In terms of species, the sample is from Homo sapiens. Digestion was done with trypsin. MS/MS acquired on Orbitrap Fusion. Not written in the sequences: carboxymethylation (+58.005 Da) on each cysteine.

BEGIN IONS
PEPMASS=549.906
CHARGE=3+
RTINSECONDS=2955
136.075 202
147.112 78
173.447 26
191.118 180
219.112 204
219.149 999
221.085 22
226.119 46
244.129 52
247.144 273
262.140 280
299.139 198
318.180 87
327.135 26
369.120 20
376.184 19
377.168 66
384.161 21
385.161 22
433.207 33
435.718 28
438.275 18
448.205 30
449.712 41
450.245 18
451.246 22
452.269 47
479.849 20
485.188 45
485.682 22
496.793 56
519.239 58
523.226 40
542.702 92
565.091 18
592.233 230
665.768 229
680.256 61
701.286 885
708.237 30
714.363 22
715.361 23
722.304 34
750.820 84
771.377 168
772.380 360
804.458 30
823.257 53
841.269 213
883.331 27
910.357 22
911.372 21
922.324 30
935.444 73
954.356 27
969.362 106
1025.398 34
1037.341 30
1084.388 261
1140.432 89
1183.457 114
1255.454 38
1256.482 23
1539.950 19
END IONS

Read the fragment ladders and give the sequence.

Given a precursor m/z of 549.906 and a charge of 3+, the neutral mass equals 1646.696 Da.

We read the y series from the C-terminus, starting from water plus a proton (19.018):
y1 147.112: +128.094 = K
y2 262.140: +115.028 = D
y3 377.168: +115.028 = D
y4 448.205: +71.037 = A
y5 519.239: +71.034 = A
y6 680.256: +161.017 = C(+58.01)
y7 841.269: +161.013 = C(+58.01)
y8 969.362: +128.093 = K
y9 1084.388: +115.026 = D
y10 1183.457: +99.069 = V
Remaining mass between the last y ion and MH+: 464.25 = unidentified residues

Take a proton (1.007) as the start and read the b series from the N-terminus:
b2 247.144: +246.137 = a gap that may be F + V (this step gives no order)
b3 318.180: +71.036 = A

From b 318.180, y 1183.457 and the neutral mass: 147.07 = F

These steps get as far as [246.137]AFVDKCCAADDK, leaving the gaps open.

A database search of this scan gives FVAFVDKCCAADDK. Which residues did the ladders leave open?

246.137 Da is FV, whose residues add up to 246.137.
Whole peptide: calculated 1646.696 Da, measured 1646.696.

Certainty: near certain, 99%
Fragment matches: y1+ at 147.112 | int. AF-CO at 191.118 | int. AF at 219.112 | a2+ at 219.149 | y2-H2O+ at 244.129 | b2+ at 247.144 | y2+ at 262.140 | b3+ at 318.180 | y3+ at 377.168 | int. AFVD at 433.207 | y4+ at 448.205 | y8++ at 485.188 | y5+ at 519.239 | y9++ at 542.702 | y10++ at 592.233 | y11++ at 665.768 | y6+ at 680.256 | y12++ at 701.286 | y13++ at 750.820 | y7-H2O+ at 823.257 | y7+ at 841.269 | y8+ at 969.362 | y9+ at 1084.388 | y10+ at 1183.457